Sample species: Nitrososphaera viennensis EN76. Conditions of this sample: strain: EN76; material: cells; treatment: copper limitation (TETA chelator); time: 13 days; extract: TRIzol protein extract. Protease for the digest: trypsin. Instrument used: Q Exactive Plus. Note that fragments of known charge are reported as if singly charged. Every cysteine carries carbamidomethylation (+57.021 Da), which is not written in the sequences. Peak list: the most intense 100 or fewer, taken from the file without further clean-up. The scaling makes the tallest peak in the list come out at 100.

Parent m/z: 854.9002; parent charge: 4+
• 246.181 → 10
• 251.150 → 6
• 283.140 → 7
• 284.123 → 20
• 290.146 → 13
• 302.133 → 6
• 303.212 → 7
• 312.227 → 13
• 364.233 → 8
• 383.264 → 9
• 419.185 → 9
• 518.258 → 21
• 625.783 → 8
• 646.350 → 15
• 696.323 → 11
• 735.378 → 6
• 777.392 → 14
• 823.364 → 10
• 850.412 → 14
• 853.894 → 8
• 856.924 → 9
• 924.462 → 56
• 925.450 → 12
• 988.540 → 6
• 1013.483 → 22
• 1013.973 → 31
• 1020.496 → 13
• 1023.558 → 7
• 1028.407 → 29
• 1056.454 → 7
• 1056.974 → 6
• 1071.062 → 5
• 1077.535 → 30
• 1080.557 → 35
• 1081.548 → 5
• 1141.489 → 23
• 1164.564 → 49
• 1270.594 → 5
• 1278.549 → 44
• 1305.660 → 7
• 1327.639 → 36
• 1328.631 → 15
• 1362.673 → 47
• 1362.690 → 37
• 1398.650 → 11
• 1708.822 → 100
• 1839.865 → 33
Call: VDSAGVCHSDLHLWEGGYAGPQGVFMKVEDR (near certain, 99%)
Modified residues: only the fixed ones | Monoisotopic mass: 3415.5714 Da | Precursor mass error: +0.1 ppm | Share of listed intensity explained: 47% | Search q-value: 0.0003 | Taxon: Nitrososphaera viennensis | Measured neutral mass: 3415.572 Da | Residues whose order the peaks leave open: V1-S3, A4-D10, E15-A19, P21-Q22, G23-V24, D30-R31
Assigned peaks: y7 = 924.462, b12 = 1278.549, y12 = 1362.690, y9 = 1080.557, y17 = 1839.865, b10 = 1028.407, b11 = 1141.489, y18(2+) = 1013.483, y4 = 518.258, b3-18 = 284.123, y5 = 646.350, y6 = 777.392, y2 = 290.146, b13(2+) = 696.323, y3 = 419.185, internal-LHL = 364.233, internal-GPQ = 283.140, b20(2+) = 1056.454, y11 = 1305.660, internal-LH = 251.150, b3 = 302.133